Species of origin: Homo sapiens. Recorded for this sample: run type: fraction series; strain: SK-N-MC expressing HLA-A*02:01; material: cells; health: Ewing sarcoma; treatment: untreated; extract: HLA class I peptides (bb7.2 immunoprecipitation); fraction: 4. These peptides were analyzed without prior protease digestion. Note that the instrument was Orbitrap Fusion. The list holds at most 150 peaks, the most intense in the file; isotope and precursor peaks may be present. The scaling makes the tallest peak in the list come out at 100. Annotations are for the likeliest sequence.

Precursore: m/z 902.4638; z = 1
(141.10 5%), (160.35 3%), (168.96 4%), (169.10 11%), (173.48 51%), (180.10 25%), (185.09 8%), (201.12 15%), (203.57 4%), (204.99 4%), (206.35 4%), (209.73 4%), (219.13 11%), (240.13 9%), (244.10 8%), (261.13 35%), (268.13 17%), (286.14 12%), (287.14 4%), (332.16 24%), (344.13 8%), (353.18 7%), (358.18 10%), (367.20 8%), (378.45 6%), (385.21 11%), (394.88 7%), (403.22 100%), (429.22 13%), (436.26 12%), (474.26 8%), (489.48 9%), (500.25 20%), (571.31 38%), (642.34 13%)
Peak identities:
219.13: y2+
403.22: y4+
474.26: y5+
571.31: y6+
642.34: y7+
261.13: b2+
332.16: b3+
429.22: b4+
500.25: b5+
201.12: y2-H2O+
385.21: y4-H2O+
436.26: b5-CH4SO+
141.10: internal AP-CO
169.10: internal AP
185.09: internal PS
240.13: internal APA
268.13: internal PST-H2O
286.14: internal PST
353.18: internal PAPS
287.14: internal PST 13C
Best match: LM[+15.9949]APAPSTV
Reliability: very high, 99%
Elemental formula: C39H67N9O13S | Monoisotopic mass: 901.4579 Da | Precursor mass error: -1.5 ppm | Explained intensity: 71% | From protein: Krueppel-like factor 10 (KLF10, Q13118) | Protein positions: 109-117 | Observed mass: 901.457 Da